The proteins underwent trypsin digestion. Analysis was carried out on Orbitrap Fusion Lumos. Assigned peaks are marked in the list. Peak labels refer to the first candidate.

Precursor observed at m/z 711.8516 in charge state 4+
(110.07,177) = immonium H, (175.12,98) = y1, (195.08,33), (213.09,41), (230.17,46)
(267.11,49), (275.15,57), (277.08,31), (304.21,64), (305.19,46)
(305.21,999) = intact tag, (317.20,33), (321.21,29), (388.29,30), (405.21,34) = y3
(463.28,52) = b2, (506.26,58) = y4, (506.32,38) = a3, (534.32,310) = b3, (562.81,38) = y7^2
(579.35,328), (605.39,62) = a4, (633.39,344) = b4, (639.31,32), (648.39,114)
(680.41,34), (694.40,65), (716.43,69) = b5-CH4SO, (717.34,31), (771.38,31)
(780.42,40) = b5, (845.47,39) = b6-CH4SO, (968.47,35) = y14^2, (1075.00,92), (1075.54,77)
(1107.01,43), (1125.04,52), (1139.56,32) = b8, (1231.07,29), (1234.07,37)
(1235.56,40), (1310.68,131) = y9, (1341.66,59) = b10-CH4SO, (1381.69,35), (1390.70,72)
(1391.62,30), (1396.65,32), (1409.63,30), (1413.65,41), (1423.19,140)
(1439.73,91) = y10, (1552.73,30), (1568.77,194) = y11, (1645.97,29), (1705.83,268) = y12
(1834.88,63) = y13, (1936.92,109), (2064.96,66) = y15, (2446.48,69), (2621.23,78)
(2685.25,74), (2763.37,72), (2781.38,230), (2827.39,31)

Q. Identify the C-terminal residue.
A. Arginine, R.

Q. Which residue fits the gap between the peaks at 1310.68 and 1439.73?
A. The separation is 129.05, consistent with glutamate (E) at residue mass 129.04.

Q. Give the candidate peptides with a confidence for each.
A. (+304.21)-GTAVM(+15.99)ETEHEEGEGK(+304.21)ETTER
P(correct): 99%
Also possible: n/a

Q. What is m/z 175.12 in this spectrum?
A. The annotation at m/z 175.12 is y1, which stands for the last residue (R), charge 1+.

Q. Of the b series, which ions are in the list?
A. b2, b3, b4, b5 and b8.